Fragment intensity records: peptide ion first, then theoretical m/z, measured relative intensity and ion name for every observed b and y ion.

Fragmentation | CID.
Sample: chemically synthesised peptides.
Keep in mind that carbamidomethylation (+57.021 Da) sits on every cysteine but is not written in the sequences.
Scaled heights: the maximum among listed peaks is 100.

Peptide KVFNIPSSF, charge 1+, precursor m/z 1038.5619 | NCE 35
340.150 3 y3
375.239 13 b3
437.203 20 y4
489.282 2 b4
550.287 6 y5
602.366 100 b5
664.330 1 y6
699.419 5 b6
786.451 6 b7
811.398 4 y7
873.483 25 b8
910.467 2 y8

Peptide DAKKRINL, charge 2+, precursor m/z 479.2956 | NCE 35
187.071 1 b2
222.134 1 b4(2+)
246.145 2 y2
258.169 1 y4(2+)
300.185 1 b5(2+)
315.166 1 b3
322.216 1 y5(2+)
356.727 9 b6(2+)
359.229 1 y3
386.264 32 y6(2+)
413.748 15 b7(2+)
421.782 100 y7(2+)
443.261 1 b4
515.330 14 y4
599.362 2 b5
643.425 39 y5
712.446 3 b6
771.520 4 y6
826.489 1 b7
842.557 1 y7

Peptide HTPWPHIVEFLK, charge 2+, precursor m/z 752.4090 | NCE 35
239.114 21 b2
260.197 2 y2
336.167 1 b3
407.265 6 y3
435.224 1 b7(2+)
443.263 3 y7(2+)
522.246 5 b4
536.308 6 y4
549.280 3 b9(2+)
619.299 6 b5
622.814 16 b10(2+)
633.356 22 y10(2+)
635.376 8 y5
679.356 10 b11(2+)
683.880 29 y11(2+)
748.460 1 y6
756.358 1 b6
869.442 4 b7
885.519 1 y7
968.510 4 b8
982.572 15 y8
1097.553 3 b9
1168.651 6 y9
1244.621 3 b10
1265.704 100 y10
1357.705 2 b11
1366.752 1 y11

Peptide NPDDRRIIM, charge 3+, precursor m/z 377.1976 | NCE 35
150.058 15 y1
212.103 4 b2
263.142 5 y2
327.130 7 b3
344.718 18 y5(2+)
376.226 1 y3
377.683 1 b6(2+)
402.231 29 y6(2+)
434.225 2 b7(2+)
442.157 3 b4
459.745 17 y7(2+)
490.767 18 b8(2+)
508.271 100 y8(2+)
532.328 2 y4
688.429 1 y5

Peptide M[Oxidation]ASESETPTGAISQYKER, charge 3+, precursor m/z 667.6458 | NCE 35
219.080 10 b2
298.164 1 y4(2+)
304.162 1 y2
306.112 3 b3
362.193 1 y5(2+)
405.709 3 y6(2+)
432.257 1 y3
435.154 3 b4
462.251 2 y7(2+)
497.769 1 y8(2+)
522.186 2 b5
526.280 2 y9(2+)
576.804 2 y10(2+)
595.320 3 y4
625.330 20 y11(2+)
651.229 3 b6
675.854 12 y12(2+)
723.378 1 y5
740.376 18 y13(2+)
752.277 1 b7
783.892 50 y14(2+)
810.410 5 y6
848.413 56 y15(2+)
849.329 10 b8
849.388 10 b16(2+)
891.929 100 y16(2+)
913.909 1 b17(2+)
923.495 2 y7
927.447 11 y17(2+)
950.377 1 b9
994.532 1 y8
1007.399 1 b10
1051.553 1 y9
1078.436 1 b11
1152.601 1 y10
1191.520 1 b12
1249.654 1 y11
1350.701 1 y12
1479.744 1 y13

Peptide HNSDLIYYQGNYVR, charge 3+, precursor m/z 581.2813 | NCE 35
175.119 5 y1
219.129 1 y3(2+)
252.109 1 b2
274.187 12 y2
276.150 1 y4(2+)
284.130 1 b5(2+)
339.141 1 b3
340.672 8 b6(2+)
368.690 13 y6(2+)
422.203 37 b7(2+)
437.251 9 y3
450.222 31 y7(2+)
454.168 3 b4
503.735 100 b8(2+)
531.754 41 y8(2+)
551.294 14 y4
567.252 38 b5
588.296 1 y9(2+)
596.275 17 b10(2+)
608.315 98 y5
644.838 1 y10(2+)
653.297 10 b11(2+)
680.336 79 b6
734.828 38 b12(2+)
736.374 46 y6
784.362 34 b13(2+)
843.400 76 b7
899.437 24 y7
1006.463 9 b8
1062.500 9 y8
1134.521 1 b9
1305.586 1 b11

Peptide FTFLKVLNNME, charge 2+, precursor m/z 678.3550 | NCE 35
249.123 3 b2
279.101 8 y2
319.189 1 b5(2+)
393.144 7 y3
396.192 4 b3
425.265 1 b7(2+)
480.763 2 y8(2+)
482.287 3 b8(2+)
507.187 45 y4
509.276 15 b4
539.308 28 b9(2+)
554.297 13 y9(2+)
604.821 65 y10(2+)
604.828 65 b10(2+)
620.271 18 y5
637.371 18 b5
719.339 12 y6
736.439 16 b6
847.434 19 y7
849.523 100 b7
960.518 11 y8
963.566 18 b8
1077.609 24 b9
1107.587 15 y9
1208.634 20 y10
1208.650 20 b10

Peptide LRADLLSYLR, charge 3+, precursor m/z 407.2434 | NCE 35
171.118 1 b3(2+)
175.119 2 y1
226.137 3 y3(2+)
228.632 1 b4(2+)
269.653 36 y4(2+)
270.192 36 b2
285.174 4 b5(2+)
288.203 12 y2
326.195 12 y5(2+)
341.230 1 b3
341.716 77 b6(2+)
385.232 19 b7(2+)
440.250 1 y7(2+)
451.266 22 y3
456.257 13 b4
466.764 4 b8(2+)
523.306 3 b9(2+)
538.298 100 y4
553.819 2 y9(2+)
569.341 35 b5
651.382 2 y5
682.425 17 b6
769.457 2 b7
932.520 1 b8

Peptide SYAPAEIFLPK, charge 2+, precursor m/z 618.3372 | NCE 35
244.166 6 y2
251.103 23 b2
322.140 26 b3
357.250 5 y3
409.245 1 y7(2+)
419.193 1 b4
457.771 59 y8(2+)
490.230 1 b5
493.289 55 y9(2+)
504.318 4 y4
574.821 1 y10(2+)
732.356 3 b7
746.445 3 y6
817.482 2 y7
879.425 6 b8
914.535 100 y8
985.572 34 y9
992.509 11 b9
1089.562 1 b10

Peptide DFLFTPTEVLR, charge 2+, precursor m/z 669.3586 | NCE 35
263.103 27 b2
288.203 2 y2
309.184 1 y5(2+)
376.187 47 b3
387.271 2 y3
408.235 2 y7(2+)
516.314 1 y4
523.255 34 b4
617.362 2 y5
624.303 37 b5
714.414 78 y6
721.356 1 b6
815.462 100 y7
822.403 1 b7
951.446 2 b8
962.531 71 y8
1050.514 2 b9
1075.615 10 y9
1163.598 2 b10

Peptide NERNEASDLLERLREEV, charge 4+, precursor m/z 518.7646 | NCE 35
244.093 2 b2
247.129 1 y2
257.622 1 b4(2+)
266.640 1 y4(2+)
322.143 7 b5(2+)
323.182 1 y5(2+)
357.662 11 b6(2+)
376.171 1 y3
386.228 1 y9(3+)
400.194 2 b3
401.178 5 b7(2+)
401.233 5 y6(2+)
424.570 1 y10(3+)
453.581 8 y11(3+)
458.691 2 b8(2+)
465.754 3 y7(2+)
476.567 1 b12(3+)
477.260 4 y12(3+)
514.237 1 b4
514.262 1 b13(3+)
522.296 2 y8(2+)
532.273 1 y4
558.288 1 y14(3+)
566.296 1 b14(3+)
578.838 14 y9(2+)
609.310 2 b15(3+)
610.322 20 y15(3+)
636.297 12 b11(2+)
636.351 12 y10(2+)
643.279 4 b5
645.357 1 y5
652.324 3 b16(3+)
653.336 11 y16(3+)
679.867 100 y11(2+)
714.317 2 b6
714.347 2 b12(2+)
715.386 20 y12(2+)
770.889 1 b13(2+)
779.907 1 y13(2+)
801.349 1 b7
801.458 1 y6
836.929 1 y14(2+)
913.461 1 b15(2+)
914.979 1 y15(2+)
916.375 1 b8
979.500 1 y16(2+)
1029.460 1 b9